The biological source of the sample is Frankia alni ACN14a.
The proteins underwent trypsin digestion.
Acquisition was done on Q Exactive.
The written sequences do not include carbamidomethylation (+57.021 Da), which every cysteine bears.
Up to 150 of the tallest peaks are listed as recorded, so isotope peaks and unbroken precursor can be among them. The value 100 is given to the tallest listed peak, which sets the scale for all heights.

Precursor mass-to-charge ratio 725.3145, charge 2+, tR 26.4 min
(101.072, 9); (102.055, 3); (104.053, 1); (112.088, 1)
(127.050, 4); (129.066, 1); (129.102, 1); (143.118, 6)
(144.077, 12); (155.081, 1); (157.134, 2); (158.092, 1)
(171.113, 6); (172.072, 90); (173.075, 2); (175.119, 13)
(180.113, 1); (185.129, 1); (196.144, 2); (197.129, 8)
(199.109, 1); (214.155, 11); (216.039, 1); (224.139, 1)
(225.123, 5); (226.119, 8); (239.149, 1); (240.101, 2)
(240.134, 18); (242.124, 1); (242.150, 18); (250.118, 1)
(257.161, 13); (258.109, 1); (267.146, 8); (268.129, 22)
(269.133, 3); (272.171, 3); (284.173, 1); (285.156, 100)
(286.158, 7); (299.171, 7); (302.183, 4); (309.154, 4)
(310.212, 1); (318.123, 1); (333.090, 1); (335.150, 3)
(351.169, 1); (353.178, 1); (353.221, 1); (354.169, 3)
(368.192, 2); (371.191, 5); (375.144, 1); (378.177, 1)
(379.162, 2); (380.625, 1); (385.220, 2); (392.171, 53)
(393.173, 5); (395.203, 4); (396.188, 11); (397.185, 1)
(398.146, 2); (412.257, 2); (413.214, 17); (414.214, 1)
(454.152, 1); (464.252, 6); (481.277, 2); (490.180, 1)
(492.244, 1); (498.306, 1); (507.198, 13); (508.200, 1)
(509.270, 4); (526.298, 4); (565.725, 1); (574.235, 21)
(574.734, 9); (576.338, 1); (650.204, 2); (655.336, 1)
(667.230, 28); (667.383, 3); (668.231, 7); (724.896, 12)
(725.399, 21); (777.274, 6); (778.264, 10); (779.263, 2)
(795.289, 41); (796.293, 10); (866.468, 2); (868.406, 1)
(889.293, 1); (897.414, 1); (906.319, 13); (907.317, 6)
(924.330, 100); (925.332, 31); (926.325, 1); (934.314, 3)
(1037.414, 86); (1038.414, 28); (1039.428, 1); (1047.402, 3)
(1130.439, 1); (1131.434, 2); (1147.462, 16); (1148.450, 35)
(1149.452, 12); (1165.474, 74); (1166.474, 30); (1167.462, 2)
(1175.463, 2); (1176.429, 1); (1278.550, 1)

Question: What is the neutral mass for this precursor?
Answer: 1448.614 Da, i.e. (m/z − 1.00728) × 2.

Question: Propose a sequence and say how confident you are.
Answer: NGIQIEQCDGCR (confidence 99%)

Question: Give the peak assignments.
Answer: 101.07 [Imm-Q]; 102.06 [Imm-E]; 112.09 [Imm-R-NH3]; 143.12 [int(GI-CO)]; 144.08 [a2]; 158.09 [y1-NH3]; 171.11 [int(GI)]; 172.07 [b2]; 173.08 [b2+i]; 175.12 [y1]; 214.16 [int(IQ-CO)]; 242.15 [int(IQ)]; 257.16 [a3]; 258.11 [int(EQ)]; 267.15 [b3-H2O]; 268.13 [b3-NH3]; 269.13 [b3-NH3+i]; 285.16 [b3]; 286.16 [b3+i]; 299.17 [int(GIQ)]; 318.12 [y2-NH3]; 335.15 [y2]; 371.19 [int(QIE)]; 375.14 [y3-NH3]; 385.22 [a4]; 392.17 [y3]; 393.17 [y3+i]; 395.20 [b4-H2O]; 396.19 [b4-NH3]; 398.15 [y6²⁺]; 412.26 [int(GIQI)]; 413.21 [b4]; 414.21 [b4+i]; 454.15 [y7-NH3²⁺]; 498.31 [a5]; 507.20 [y4]; 508.20 [y4+i]; 509.27 [b5-NH3]; 526.30 [b5]; 574.24 [y9-H2O²⁺]; 574.73 [y9-H2O²⁺+i]; 650.20 [y5-NH3]; 655.34 [b6]; 667.23 [y5]; 668.23 [y5+i]; 777.27 [y6-H2O]; 778.26 [y6-NH3]; 779.26 [y6-NH3+i]; 795.29 [y6]; 796.29 [y6+i]; 906.32 [y7-H2O]; 907.32 [y7-H2O+i]; 924.33 [y7]; 925.33 [y7+i]; 1037.41 [y8]; 1038.41 [y8+i]; 1147.46 [y9-H2O]; 1148.45 [y9-NH3]; 1149.45 [y9-NH3+i]; 1165.47 [y9]; 1166.47 [y9+i]; 1278.55 [y10]

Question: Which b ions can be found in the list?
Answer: b2, b3, b4, b5 and b6.

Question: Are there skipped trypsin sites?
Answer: Zero missed sites.